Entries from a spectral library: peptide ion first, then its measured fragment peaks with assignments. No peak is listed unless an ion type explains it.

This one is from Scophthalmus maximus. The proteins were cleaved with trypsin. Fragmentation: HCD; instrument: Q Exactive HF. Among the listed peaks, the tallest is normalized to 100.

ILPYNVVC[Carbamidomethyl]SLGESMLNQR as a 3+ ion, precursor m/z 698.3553
133.0433 <20.6%> = C(cam) immonium,
136.0757 <61.5%> = Y immonium,
175.1190 <27.5%> = y1,
199.1805 <50.5%> = a2,
227.1755 <34.6%> = b2,
417.2202 <28.7%> = y3,
474.2357 <17.7%> = internal-PYNV,
530.3016 <37.6%> = y4,
573.3026 <16.4%> = internal-PYNVV,
661.3450 <26.5%> = y5,
700.4020 <20.5%> = b6,
748.3764 <53.1%> = y6,
877.4216 <20.1%> = y7,
934.4404 <100.0%> = y8,
1047.5267 <14.3%> = y9,
1294.5886 <15.8%> = y11
Probability correct: 99%

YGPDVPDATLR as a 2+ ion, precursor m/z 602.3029
136.0757 <28.3%> = Y immonium,
175.1188 <11.4%> = y1,
270.1078 <8.4%> = internal-GPD,
312.1561 <10.0%> = internal-PDV,
369.1772 <6.8%> = internal-GPDV,
433.1706 <6.9%> = b4,
460.2870 <8.4%> = y4,
492.2624 <17.7%> = y9^2,
504.2448 <11.6%> = a5,
532.2407 <4.6%> = b5,
575.3185 <3.9%> = y5,
672.3676 <100.0%> = y6,
771.4373 <12.1%> = y7,
886.4705 <10.1%> = y8,
983.5195 <7.4%> = y9,
1040.5409 <6.9%> = y10
Probability correct: 99%

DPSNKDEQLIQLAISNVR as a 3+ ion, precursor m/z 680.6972
157.1341 <5.9%> = internal-LA-CO,
175.1192 <9.5%> = y1,
185.0925 <7.0%> = a2,
185.1282 <6.5%> = internal-LA,
201.1233 <5.0%> = internal-IS,
214.1549 <5.8%> = internal-QL-CO,
242.1500 <18.6%> = internal-QL,
388.2308 <8.4%> = y3,
441.7626 <15.8%> = y8-H2O^2,
449.1868 <7.7%> = b8-NH3^2,
457.6974 <18.3%> = b8^2,
475.2623 <36.3%> = y4,
505.2318 <5.8%> = b9-H2O^2,
505.7263 <8.6%> = b9-NH3^2,
514.2380 <32.6%> = b9^2,
570.7798 <13.5%> = b10^2,
588.3461 <53.3%> = y5,
634.8064 <14.4%> = b11^2,
659.3832 <100.0%> = y6,
691.3469 <5.9%> = b12^2,
772.4681 <66.9%> = y7,
883.5034 <15.3%> = y8-NH3,
900.5270 <86.3%> = y8,
914.3835 <35.3%> = b8,
1010.4432 <8.0%> = b9-NH3,
1013.6161 <14.2%> = y9,
1027.4696 <52.2%> = b9,
1140.5519 <20.3%> = b10
Probability correct: 99%

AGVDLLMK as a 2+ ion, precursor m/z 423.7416
129.0660 <47.3%> = b2,
129.1022 <42.6%> = y1-H2O,
130.0857 <14.9%> = y1-NH3,
147.1128 <33.3%> = y1,
157.0973 <6.5%> = internal-GV,
187.1075 <6.8%> = internal-VD-CO,
201.1243 <13.1%> = internal-DL-CO,
215.1035 <8.9%> = internal-VD,
228.1361 <5.9%> = b3,
229.1187 <12.7%> = internal-DL,
260.1404 <16.5%> = y2-H2O,
272.1251 <7.6%> = internal-GVD,
278.1534 <34.8%> = y2,
328.1881 <9.7%> = internal-VDL,
342.2025 <26.9%> = internal-DLL,
359.7125 <6.1%> = y6^2,
385.2090 <10.1%> = internal-GVDL,
391.2395 <17.3%> = y3,
441.2717 <4.2%> = internal-VDLL,
504.3235 <28.0%> = y4,
601.3441 <3.8%> = y5-H2O,
619.3488 <100.0%> = y5,
718.4164 <42.9%> = y6,
775.4385 <93.2%> = y7
Probability correct: 99%

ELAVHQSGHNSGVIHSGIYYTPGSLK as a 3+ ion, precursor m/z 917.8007
110.0713 <31.7%> = H immonium,
129.1023 <8.4%> = y1-H2O,
130.0866 <5.7%> = y1-NH3,
147.1127 <13.0%> = y1,
215.1389 <7.3%> = a2,
243.1336 <8.5%> = b2,
260.1972 <6.9%> = y2,
296.1586 <7.0%> = b3-H2O,
314.1713 <15.5%> = b3,
501.3032 <45.3%> = y5,
522.3054 <6.5%> = a5,
550.3003 <13.5%> = b5,
600.2810 <6.0%> = b12-H2O^2,
602.3495 <9.8%> = y6,
609.2889 <11.2%> = b12^2,
649.8127 <6.9%> = b13-H2O^2,
658.8203 <23.5%> = b13^2,
661.8411 <25.4%> = y12^2,
678.3557 <10.3%> = b6,
715.3629 <13.9%> = b14^2,
718.3827 <8.4%> = y13^2,
765.4071 <12.1%> = y7,
783.8964 <16.1%> = b15^2,
784.3942 <18.8%> = b15^2 13C,
813.4084 <11.8%> = y23^3,
827.4133 <9.3%> = b16^2,
855.9237 <6.0%> = b17^2,
911.7972 <40.0%> = parent-H2O^3,
912.1313 <100.0%> = parent-NH3^3,
928.4760 <16.4%> = y8,
994.0039 <8.8%> = b19^2,
994.5059 <15.7%> = b19^2 13C,
1037.5303 <13.7%> = y20^2,
1038.0237 <20.6%> = y20^2 13C,
1075.5238 <6.4%> = b20^2,
1092.5455 <6.2%> = y21-H2O^2,
1093.0472 <14.7%> = y21-NH3^2,
1098.5813 <21.5%> = y10,
1101.5583 <10.1%> = y21^2,
1102.0522 <21.2%> = y21^2 13C,
1117.0544 <12.2%> = b21-H2O^2,
1117.5480 <19.3%> = b21-NH3^2,
1126.0474 <7.4%> = b21^2,
1126.5471 <12.6%> = b21^2 13C,
1170.0872 <21.2%> = y22^2,
1185.6140 <35.2%> = y11,
1237.5975 <6.2%> = b24-H2O^2,
1316.6344 <12.0%> = b13,
1322.6747 <19.7%> = y12,
1429.7269 <16.2%> = b14
Probability correct: 99%